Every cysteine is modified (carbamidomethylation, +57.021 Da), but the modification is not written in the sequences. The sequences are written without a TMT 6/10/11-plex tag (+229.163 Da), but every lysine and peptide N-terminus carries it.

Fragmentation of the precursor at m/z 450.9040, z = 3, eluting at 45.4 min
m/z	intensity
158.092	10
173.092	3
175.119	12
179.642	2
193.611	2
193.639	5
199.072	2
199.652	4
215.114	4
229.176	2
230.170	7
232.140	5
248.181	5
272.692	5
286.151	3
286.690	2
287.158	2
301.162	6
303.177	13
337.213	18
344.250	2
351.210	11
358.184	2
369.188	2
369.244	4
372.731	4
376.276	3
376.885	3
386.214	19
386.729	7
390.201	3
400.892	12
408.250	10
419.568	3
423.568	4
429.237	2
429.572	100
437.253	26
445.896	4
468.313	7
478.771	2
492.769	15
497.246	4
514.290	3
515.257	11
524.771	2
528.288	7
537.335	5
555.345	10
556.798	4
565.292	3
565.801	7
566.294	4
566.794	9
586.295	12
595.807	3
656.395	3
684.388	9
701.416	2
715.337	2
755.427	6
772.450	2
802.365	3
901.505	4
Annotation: 175.12 = y1, 232.14 = y2, 303.18 = y3, 193.64 = b1²⁺, 286.69 = b3²⁺, 701.42 = b4, 351.21 = b4²⁺, 772.45 = b5, 386.73 = b5²⁺, 524.77 = b7²⁺, 158.09 = y1-NH3, 215.11 = y2-NH3, 286.15 = y3-NH3, 386.21 = y4-CH4SO, 515.26 = y5-CH4SO, 586.30 = y6-CH4SO, 715.34 = y7-CH4SO, 802.37 = y8-CH4SO, 468.31 = b2-NH3, 555.35 = b3-NH3, 684.39 = b4-NH3, 755.43 = b5-NH3, 429.57 = precursor-CH4SO³⁺, 230.17 = whole tag
Best candidate: RVSEAEM[Oxidation]AGR 99%
Modified residues: oxidation on M7
Formula: C51[13C]4H96N17[15N]O19S
Calculated mass: 1349.6924 Da
Precursor error: -1.7 ppm
Bonds covered: 7 of 9

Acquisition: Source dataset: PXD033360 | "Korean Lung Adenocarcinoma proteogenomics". Taxonomy: Homo sapiens. Conditions of this sample: material: lung tissue; clinical group: never-smoker lung adenocarcinoma without EGFR or ALK alteration; extract: tryptic peptides, high-pH reversed-phase fraction, global proteome; fraction: 12. For digestion, trypsin was used. The instrument in this experiment was Q Exactive; ions were fragmented by HCD.